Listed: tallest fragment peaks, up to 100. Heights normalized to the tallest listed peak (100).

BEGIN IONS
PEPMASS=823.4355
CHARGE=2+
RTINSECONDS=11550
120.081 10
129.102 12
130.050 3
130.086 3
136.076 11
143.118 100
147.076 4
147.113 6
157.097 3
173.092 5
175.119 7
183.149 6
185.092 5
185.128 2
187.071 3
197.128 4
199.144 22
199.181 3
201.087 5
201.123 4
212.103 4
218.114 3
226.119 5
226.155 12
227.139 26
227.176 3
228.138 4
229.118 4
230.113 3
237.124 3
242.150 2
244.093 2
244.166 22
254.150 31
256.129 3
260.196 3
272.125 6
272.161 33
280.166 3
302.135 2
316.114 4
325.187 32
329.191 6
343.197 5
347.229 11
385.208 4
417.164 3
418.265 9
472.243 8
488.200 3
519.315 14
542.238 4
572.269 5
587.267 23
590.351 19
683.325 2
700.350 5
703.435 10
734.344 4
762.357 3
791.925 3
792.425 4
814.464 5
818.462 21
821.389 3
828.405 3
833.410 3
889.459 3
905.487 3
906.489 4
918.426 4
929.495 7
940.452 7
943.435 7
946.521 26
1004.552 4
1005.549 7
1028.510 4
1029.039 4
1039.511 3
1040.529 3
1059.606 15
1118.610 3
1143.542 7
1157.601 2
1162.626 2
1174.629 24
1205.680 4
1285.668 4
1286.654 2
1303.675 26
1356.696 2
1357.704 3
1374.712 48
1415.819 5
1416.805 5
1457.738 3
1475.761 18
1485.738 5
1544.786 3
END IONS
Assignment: (cam)-LTAEDLQDIATASLK (65%)
Observed mass: 1644.856 Da
Peak labels:
- y1-H2O, 129.102
- y1-NH3, 130.086
- a1, 143.118
- y1, 147.113
- int(TA), 173.092
- int(IA), 185.128
- int(AE), 201.087
- int(SL), 201.123
- int(DL), 229.118
- int(LQ), 242.150
- int(QD), 244.093
- a2, 244.166
- b2-H2O, 254.150
- y2, 260.196
- b2, 272.161
- int(TAE), 302.135
- int(AED), 316.114
- b3-H2O, 325.187
- b3, 343.197
- y3, 347.229
- int(TAED), 417.164
- y4, 418.265
- b4, 472.243
- y5, 519.315
- b5, 587.267
- y6, 590.351
- b6, 700.350
- y7, 703.435
- y8, 818.462
- b7, 828.405
- y9-NH3, 929.495
- b8, 943.435
- y9, 946.521
- y10, 1059.606
- y11-NH3, 1157.601
- y11, 1174.629
- y12-H2O, 1285.668
- y12-NH3, 1286.654
- y12, 1303.675
- y13-H2O, 1356.696
- y13-H2O iso1, 1357.704
- y13, 1374.712
- y14-H2O, 1457.738
- y14, 1475.761

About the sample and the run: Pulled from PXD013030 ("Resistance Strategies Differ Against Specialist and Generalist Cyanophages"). Sample conditions: organism: Synechococcus; treatment: cyanophage infection. Enzymatic digestion was performed using trypsin. The peptide ions were fragmented by HCD; the mass spectrometer was Q Exactive.